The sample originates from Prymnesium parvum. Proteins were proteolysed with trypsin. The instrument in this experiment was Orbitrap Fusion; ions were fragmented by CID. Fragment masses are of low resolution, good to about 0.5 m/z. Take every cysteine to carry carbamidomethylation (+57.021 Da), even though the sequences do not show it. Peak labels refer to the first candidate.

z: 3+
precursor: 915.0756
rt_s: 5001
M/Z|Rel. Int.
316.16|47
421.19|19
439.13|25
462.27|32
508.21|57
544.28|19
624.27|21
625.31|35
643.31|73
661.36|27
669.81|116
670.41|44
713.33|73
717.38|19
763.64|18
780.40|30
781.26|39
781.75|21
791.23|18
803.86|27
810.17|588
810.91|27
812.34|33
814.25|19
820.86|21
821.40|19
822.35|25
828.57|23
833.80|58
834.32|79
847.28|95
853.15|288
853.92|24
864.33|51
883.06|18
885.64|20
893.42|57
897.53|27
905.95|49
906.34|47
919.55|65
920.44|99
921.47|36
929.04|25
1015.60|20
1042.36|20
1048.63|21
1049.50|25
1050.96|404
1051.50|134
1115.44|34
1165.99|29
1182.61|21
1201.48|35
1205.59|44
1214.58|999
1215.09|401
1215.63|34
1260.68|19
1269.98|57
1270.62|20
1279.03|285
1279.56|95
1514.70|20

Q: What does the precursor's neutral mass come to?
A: 2742.205 Da, found by subtracting 1.00728 from the m/z and multiplying the difference by 3.

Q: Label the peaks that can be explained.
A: y5+ 661.36 | y6+ +W 847.28 | y8+ +PA 1015.60 | y8++ 508.21 | y11++ +PPE 669.81 | y12++ +S 713.33 | y14++ +SQ 820.86 | y15++ +S 864.33 | y16++ +E 929.04 | y18++ +PF 1050.96 | y19++ +E 1115.44 | y20++ +T 1165.99 | y21++ +P 1214.58 | y21+++ 810.17 | y22++ +E 1279.03 | y22+++ 853.15 | b3+ +SVE 316.16 | b6-H2O+ 625.31

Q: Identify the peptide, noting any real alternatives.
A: {"SVEPTEPFESSQSPPEPAWGYEHR": 0.99}

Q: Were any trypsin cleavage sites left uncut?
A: None were missed.

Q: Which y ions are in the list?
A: y5, y6, y8, y11, y12, y14, y15, y16, y18, y19, y20, y21 and y22.

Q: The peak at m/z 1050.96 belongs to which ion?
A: It is y18++ at m/z 1050.96: the last 18 residues (PFESSQSPPEPAWGYEHR), charge 2+.